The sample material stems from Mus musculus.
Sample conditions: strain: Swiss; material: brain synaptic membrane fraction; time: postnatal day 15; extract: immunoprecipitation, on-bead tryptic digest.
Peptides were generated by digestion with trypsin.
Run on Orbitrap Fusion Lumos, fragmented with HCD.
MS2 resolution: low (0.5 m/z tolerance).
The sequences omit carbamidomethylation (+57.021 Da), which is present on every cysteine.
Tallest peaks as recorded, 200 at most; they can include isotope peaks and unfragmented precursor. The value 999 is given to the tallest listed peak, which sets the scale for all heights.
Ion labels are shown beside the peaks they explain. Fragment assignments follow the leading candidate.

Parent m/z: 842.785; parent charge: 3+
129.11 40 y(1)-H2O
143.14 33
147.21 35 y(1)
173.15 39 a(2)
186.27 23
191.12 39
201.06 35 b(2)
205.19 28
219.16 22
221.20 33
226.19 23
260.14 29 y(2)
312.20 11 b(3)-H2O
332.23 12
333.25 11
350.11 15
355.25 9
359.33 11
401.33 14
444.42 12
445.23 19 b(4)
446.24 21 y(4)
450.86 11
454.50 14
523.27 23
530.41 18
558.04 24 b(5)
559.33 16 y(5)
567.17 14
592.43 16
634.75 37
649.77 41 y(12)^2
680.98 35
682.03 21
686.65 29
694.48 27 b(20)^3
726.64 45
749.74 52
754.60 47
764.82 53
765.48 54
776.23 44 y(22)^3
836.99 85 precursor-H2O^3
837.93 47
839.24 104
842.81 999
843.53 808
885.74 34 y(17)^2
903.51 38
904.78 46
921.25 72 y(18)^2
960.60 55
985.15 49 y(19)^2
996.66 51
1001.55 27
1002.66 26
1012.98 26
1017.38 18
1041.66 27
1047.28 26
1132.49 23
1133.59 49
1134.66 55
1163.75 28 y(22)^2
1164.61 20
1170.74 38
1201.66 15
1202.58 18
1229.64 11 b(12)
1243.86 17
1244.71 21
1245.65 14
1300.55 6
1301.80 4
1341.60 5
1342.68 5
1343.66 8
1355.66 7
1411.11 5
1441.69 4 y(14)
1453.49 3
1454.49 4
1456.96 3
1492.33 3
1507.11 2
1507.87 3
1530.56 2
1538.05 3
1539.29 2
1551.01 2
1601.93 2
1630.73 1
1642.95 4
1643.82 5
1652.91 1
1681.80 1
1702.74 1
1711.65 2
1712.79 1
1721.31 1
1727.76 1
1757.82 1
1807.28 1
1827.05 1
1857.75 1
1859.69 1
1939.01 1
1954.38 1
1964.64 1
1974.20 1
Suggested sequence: SLEDLKATLNSGPGAQQKEIGELK
Assignment confidence: 0.99
Modifications: none
Calculated monoisotopic mass: 2525.3337 Da
Intensity explained: 16%
Bond coverage: 11 of 23
Order not shown by the fragments: S1-L2, E3-D4, T8-N10, S11-G12, P13-E19, G21-E22